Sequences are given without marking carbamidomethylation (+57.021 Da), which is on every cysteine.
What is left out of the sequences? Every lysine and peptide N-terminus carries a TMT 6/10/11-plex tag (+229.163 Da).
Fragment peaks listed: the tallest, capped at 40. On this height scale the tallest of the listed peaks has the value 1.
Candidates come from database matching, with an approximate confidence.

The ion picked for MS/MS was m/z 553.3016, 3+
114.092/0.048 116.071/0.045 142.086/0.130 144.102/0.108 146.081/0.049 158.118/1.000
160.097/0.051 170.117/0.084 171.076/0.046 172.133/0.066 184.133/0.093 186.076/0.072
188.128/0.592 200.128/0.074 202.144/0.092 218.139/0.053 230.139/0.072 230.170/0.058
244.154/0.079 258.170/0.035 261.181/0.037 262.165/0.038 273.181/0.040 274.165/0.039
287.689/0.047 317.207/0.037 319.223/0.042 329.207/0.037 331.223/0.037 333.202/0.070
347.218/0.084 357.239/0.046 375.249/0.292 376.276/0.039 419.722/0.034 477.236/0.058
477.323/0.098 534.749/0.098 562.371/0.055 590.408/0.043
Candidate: RGHEEDDITK
Est. probability: 80%
Precursor neutral mass: 1656.883 Da
Labelled peaks:
- intact tag, 230.170
- y1, 376.276
- b5(2+), 419.722
- b6(2+), 477.236
- y2, 477.323
- b7(2+), 534.749
- y3, 590.408

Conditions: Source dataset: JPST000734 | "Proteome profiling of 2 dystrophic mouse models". Species sampled: Mus musculus. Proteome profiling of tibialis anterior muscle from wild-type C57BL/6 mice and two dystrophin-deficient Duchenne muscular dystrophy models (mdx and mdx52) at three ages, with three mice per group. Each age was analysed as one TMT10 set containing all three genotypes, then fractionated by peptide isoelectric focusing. Recorded for this sample: strain: C57BL/6 background; material: tibialis anterior muscle; health: mixed: healthy and Duchenne muscular dystrophy models; multiplexed genotypes: wild type, mdx, mdx52 (3 mice each); fraction: IEF fraction 68. enzyme=trypsin. Mass spectrometer Q Exactive, fragmentation HCD.